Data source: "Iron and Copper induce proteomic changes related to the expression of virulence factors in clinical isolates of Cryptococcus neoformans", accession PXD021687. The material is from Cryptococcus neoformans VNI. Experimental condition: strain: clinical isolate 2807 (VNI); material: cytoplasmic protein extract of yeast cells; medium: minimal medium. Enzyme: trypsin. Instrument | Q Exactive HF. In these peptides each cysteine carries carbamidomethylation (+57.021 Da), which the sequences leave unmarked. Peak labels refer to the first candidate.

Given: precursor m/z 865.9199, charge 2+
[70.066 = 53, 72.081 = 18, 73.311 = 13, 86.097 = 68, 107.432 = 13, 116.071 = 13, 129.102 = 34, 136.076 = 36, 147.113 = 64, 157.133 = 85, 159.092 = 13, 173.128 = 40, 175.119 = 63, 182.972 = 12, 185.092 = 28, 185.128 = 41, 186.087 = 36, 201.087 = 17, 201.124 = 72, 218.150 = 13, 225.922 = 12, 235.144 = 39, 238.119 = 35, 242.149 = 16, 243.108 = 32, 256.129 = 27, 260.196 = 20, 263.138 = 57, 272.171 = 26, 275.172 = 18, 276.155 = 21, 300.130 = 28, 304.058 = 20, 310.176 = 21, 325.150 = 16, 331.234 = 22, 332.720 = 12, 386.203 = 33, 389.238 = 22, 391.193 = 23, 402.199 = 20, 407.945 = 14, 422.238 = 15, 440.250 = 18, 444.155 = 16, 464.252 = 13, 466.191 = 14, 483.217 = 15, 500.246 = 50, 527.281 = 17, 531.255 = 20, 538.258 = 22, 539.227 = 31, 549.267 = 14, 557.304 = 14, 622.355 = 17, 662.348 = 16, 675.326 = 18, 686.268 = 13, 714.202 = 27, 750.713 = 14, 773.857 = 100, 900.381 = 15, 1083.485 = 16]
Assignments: y1 +R (175.119), y3 +TD (391.193), y4 +F (538.258), y5 +H (675.326), y14^2+ (773.857), b2 +AL (185.128), b5 +PSA (440.250), b6 +S (527.281), b5-H2O (422.238), b7-H2O (622.355), a2 (157.133), int(PSA-H2O) (238.119), int(PSA) (256.129), imm. P (70.066), imm. L/I (86.097)
Leading candidate: ALPSASIEDATHFTDR [0.90]
Calculated mass: 1729.8271 Da | Intensity explained: 34% | Bonds covered: 7 of 15 | Measured neutral mass: 1729.825 Da